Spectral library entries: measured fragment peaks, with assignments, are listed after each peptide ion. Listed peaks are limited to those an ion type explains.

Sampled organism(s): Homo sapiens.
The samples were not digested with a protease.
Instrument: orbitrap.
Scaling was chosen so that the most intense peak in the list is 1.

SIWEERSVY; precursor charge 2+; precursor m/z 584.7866
86.10, Intensität 0.213 (immonium L/I)
136.08, Intensität 0.100 (immonium Y)
159.09, Intensität 0.330 (immonium W)
173.13, Intensität 0.839 (a2)
182.08, Intensität 0.191 (y1)
201.12, Intensität 0.130 (b2)
316.13, Intensität 0.034 (internal-WE)
524.28, Intensität 0.049 (y4)
653.33, Intensität 0.297 (y5)
764.36, Intensität 0.066 (y6-H2O)
782.37, Intensität 0.395 (y6)
888.42, Intensität 0.056 (b7)
951.42, Intensität 0.149 (y7-NH3)
959.50, Intensität 0.081 (a8)
968.44, Intensität 1.000 (y7)
987.49, Intensität 0.046 (b8)
Certainty: near certain

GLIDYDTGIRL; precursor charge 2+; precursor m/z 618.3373
86.10, Intensität 0.749 (immonium L/I)
136.08, Intensität 0.069 (immonium Y)
143.12, Intensität 0.351 (a2)
171.11, Intensität 0.204 (b2)
201.12, Intensität 0.045 (internal-ID-CO)
229.12, Intensität 0.112 (internal-ID)
271.18, Intensität 0.015 (y2-NH3)
279.10, Intensität 0.019 (internal-DY)
284.20, Intensität 0.040 (b3)
288.20, Intensität 0.065 (y2)
399.23, Intensität 0.016 (b4)
458.31, Intensität 0.078 (y4)
559.36, Intensität 0.389 (y5)
674.38, Intensität 0.292 (y6)
837.45, Intensität 0.535 (y7)
934.47, Intensität 0.026 (y8-H2O)
952.48, Intensität 1.000 (y8)
1065.56, Intensität 0.273 (y9)
Certainty: near certain

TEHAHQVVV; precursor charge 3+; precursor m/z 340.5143
74.06, Intensität 0.028 (a1)
84.05, Intensität 0.067 (immonium E-H2O)
101.07, Intensität 0.138 (immonium Q)
110.07, Intensität 0.028 (immonium H)
118.09, Intensität 0.333 (y1)
203.10, Intensität 0.043 (a2)
209.10, Intensität 0.014 (internal-HA)
231.10, Intensität 0.035 (b2)
266.13, Intensität 0.017 (internal-HQ)
288.63, Intensität 0.036 (b5++)
344.15, Intensität 0.015 (b6-NH3++)
368.16, Intensität 0.025 (b3)
439.20, Intensität 0.034 (b4)
474.22, Intensität 0.033 (internal-HAHQ)
548.26, Intensität 0.049 (a5)
576.25, Intensität 0.191 (b5)
676.32, Intensität 0.168 (a6)
686.30, Intensität 0.045 (b6-H2O)
704.31, Intensität 1.000 (b6)
775.39, Intensität 0.340 (a7)
803.39, Intensität 0.286 (b7)
Certainty: near certain

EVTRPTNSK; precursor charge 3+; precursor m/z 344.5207
72.08, Intensität 0.244 (immonium V)
74.06, Intensität 0.266 (y1++)
84.05, Intensität 0.153 (immonium E-H2O)
84.08, Intensität 0.218 (immonium K-NH3)
102.06, Intensität 0.078 (a1)
112.09, Intensität 0.099 (immonium R-NH3)
129.10, Intensität 0.294 (y1-H2O)
130.09, Intensität 0.064 (y1-NH3)
147.11, Intensität 0.102 (y1)
201.12, Intensität 0.088 (a2)
211.11, Intensität 0.085 (b2-H2O)
234.15, Intensität 0.089 (y2)
312.16, Intensität 0.070 (b3-H2O)
348.19, Intensität 0.059 (y3)
449.24, Intensität 0.072 (y4)
468.26, Intensität 0.113 (b4-H2O)
528.28, Intensität 0.060 (y5-H2O)
546.29, Intensität 0.176 (y5)
702.39, Intensität 0.368 (y6)
785.43, Intensität 0.159 (y7-H2O)
803.44, Intensität 1.000 (y7)
902.51, Intensität 0.090 (y8)
Certainty: near certain